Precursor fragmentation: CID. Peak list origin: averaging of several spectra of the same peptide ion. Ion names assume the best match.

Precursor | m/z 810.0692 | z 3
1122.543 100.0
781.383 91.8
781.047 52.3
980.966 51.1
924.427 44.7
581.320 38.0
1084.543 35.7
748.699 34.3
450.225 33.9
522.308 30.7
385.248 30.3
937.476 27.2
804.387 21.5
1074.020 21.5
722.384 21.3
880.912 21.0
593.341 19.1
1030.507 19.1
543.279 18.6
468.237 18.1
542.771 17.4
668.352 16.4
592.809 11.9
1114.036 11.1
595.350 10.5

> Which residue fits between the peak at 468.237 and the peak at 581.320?
A residue mass of 113.084, that of leucine or isoleucine (L/I), matches the observed gap of 113.083.

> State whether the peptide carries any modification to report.
None.

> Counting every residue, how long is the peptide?
Peptide length = 21 residues.

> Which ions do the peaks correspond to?
385.248 (y3+), 522.308 (y4+), 593.341 (y5+), 722.384 (y6+), 937.476 (y8+), 1084.543 (y9+), 542.771 (y9++), 880.912 (y14++), 924.427 (y15++), 980.966 (y16++), 1030.507 (y17++), 1074.020 (y18++), 1122.543 (y19++), 748.699 (y19+++), 781.047 (y20+++), 468.237 (b5+), 581.320 (b6+), 668.352 (b7+), 1114.036 (y19-NH3++), 450.225 (b5-H2O+), 804.387 (parent-NH3+++), 543.279 (y9++ 13C), 781.383 (y20+++ 13C)

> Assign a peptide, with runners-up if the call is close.
SPPSVISFDEWVFNTEAHPLR [0.99]